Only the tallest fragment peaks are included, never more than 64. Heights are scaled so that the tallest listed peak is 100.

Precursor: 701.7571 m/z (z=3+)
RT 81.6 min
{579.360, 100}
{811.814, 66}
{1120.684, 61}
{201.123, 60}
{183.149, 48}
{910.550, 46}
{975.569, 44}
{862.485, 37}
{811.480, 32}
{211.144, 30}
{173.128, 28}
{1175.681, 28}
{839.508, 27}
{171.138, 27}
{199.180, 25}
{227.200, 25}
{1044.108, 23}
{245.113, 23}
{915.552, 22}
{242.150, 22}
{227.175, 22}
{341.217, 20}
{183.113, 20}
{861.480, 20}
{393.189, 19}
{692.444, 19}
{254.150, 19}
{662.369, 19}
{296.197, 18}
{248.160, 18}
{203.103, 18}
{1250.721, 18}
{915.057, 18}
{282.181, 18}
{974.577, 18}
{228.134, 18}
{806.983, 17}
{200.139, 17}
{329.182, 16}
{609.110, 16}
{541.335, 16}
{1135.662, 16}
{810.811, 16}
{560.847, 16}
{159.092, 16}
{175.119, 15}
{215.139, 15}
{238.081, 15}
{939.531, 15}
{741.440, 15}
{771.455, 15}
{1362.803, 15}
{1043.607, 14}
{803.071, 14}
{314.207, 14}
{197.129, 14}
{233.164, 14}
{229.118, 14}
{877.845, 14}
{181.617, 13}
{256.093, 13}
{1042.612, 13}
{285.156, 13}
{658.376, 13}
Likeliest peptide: ISISLQVLEPIAFIPVHVK
Confidence: very likely
Formula: C101H167N23O25
Cleavages seen: 8 of 18
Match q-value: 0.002
Measured neutral mass: 2102.249 Da
Fragment assignments: [(579.360, "y5+"), (692.444, "y6+"), (839.508, "y7+"), (910.550, "y8+"), (1120.684, "y10+"), (560.847, "y10++"), (1362.803, "y12+"), (201.123, "b2+"), (314.207, "b3+"), (183.113, "b2-H2O+"), (296.197, "b3-H2O+"), (173.128, "a2+"), (282.181, "internal PIA"), (329.182, "internal SLQ"), (341.217, "internal LQV")]

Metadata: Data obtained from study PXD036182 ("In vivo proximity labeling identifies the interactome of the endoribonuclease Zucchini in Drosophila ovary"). Species of origin: Drosophila melanogaster. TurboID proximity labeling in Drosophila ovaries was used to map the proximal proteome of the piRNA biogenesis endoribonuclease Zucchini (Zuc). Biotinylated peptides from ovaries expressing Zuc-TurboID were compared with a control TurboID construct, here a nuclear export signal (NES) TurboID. The sample: material: ovary; genotype: transgenic Zucchini-TurboID; treatment: bait: Zucchini-TurboID; extract: streptavidin-enriched biotinylated peptides. enzyme=trypsin. Mass spectrometer Orbitrap Eclipse, fragmentation HCD.